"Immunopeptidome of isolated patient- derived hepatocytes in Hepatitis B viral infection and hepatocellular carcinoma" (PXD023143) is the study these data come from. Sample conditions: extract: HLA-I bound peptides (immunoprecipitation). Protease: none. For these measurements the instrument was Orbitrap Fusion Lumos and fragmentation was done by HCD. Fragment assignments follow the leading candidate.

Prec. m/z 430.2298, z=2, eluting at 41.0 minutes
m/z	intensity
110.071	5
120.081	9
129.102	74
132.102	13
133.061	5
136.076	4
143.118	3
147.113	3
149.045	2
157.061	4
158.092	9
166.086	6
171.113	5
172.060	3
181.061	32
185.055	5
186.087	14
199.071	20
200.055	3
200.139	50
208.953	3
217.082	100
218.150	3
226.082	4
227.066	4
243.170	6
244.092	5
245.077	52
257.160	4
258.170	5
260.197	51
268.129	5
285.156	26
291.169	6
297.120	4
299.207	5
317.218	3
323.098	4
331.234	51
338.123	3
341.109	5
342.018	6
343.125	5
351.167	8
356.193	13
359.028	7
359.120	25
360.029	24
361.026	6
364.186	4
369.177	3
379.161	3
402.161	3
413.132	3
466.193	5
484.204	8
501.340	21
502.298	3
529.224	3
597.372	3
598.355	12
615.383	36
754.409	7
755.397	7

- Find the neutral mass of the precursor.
  Neutral mass: 858.445 Da; formula: (m/z − 1.00728) × 2.

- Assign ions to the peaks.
  217.08: a(2)+
245.08: b(2)+
260.20: y(2)+
331.23: y(3)+
200.14: internal-AK
615.38: y(6)+
285.16: internal-NAV
359.12: b(3)+
501.34: y(5)+
186.09: internal-NA
356.19: internal-NAVA
132.10: y(1)+
598.36: y(6)-NH3+
158.09: internal-NA-CO
243.17: y(2)-NH3+
341.11: b(3)-H2O+
299.21: internal-VAK
171.11: internal-AV
244.09: internal-EN
226.08: internal-EN-H2O
227.07: b(2)-H2O+
143.12: internal-AV-CO
529.22: b(5)+
413.13: b(4)-NH3+

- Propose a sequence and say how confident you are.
  1) DENAVAKI (0.99)

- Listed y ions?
  y1, y2, y3, y5 and y6.

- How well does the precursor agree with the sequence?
  Theory gives m/z 430.2296; the error is then +0.4 ppm.

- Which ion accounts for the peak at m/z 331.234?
  You are looking at y(3)+ at m/z 331.234, which corresponds to the last 3 residues (AKI), charge 1+.

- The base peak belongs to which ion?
  Assignment for m/z 217.082: a(2)+, i.e. the first 2 residues (DE), charge 1+, minus CO.